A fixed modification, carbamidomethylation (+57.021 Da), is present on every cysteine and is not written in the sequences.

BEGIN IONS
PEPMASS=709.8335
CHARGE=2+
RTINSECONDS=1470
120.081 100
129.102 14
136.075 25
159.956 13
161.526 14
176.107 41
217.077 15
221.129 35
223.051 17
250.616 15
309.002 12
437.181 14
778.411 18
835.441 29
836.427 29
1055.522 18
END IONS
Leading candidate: FTDGYGPNASVYK
Match confidence: 90%
Could also be: none
Modifications: none | Calculated monoisotopic mass: 1417.6514 Da | Precursor error: +0.7 ppm | Bonds covered: 3 of 12 | From protein: Single-stranded-DNA-specific exonuclease RecJ (recJ, A0A0H2ZRL7) | Location: 120-132 | Order not fixed by the main ion series: F1-D3, G4-Y5, P7-K13
Explained peaks: 778.41 [y7]; 835.44 [y8]; 1055.52 [y10]; 129.10 [y1-H2O]; 221.13 [a2]; 120.08 [F immonium]; 136.08 [Y immonium]

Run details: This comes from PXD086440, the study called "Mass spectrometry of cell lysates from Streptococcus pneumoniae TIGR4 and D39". Species listed for the study: Streptococcus pneumoniae TIGR4 and Streptococcus pneumoniae D39. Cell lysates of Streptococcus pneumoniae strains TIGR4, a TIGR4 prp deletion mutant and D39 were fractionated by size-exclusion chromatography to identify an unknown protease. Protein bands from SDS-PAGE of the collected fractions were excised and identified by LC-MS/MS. Experimental condition: strain: TIGR4; genotype: wild type; material: cell lysate; extract: size-exclusion fractions 4-5, >10 kDa, SDS-PAGE band. Proteolytic enzyme: trypsin. Data acquired on Q Exactive HF.